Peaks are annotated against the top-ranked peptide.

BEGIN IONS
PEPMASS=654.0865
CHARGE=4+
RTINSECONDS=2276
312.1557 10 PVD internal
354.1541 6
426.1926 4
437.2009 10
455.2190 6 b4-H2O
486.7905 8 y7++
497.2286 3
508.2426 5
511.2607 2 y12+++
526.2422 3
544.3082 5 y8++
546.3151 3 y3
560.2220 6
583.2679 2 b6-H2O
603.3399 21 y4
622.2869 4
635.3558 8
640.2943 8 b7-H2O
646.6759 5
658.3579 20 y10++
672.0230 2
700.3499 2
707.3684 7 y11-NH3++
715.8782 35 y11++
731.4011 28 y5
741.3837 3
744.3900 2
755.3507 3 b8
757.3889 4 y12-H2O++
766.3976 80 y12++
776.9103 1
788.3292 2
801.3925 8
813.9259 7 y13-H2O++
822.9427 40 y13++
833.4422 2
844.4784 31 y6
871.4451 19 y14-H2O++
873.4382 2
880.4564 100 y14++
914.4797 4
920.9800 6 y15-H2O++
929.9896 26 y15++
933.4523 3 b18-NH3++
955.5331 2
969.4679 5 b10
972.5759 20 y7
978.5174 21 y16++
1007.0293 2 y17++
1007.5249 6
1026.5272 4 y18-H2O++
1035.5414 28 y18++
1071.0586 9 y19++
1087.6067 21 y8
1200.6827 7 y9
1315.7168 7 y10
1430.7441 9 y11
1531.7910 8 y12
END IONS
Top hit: ELETAGGPVDLTDDLDKLQGK[Carbamidomethyl]WR (prob. 0.70)
Observed mass: 2612.317 Da

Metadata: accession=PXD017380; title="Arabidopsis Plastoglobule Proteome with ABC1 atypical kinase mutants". The sample analysed here came from Arabidopsis thaliana. The sample: strain: Col-0; time: 2.5 weeks growth; medium: soil, 16 hour photoperiod. Enzyme used for proteolysis: trypsin. These spectra were measured on Q Exactive.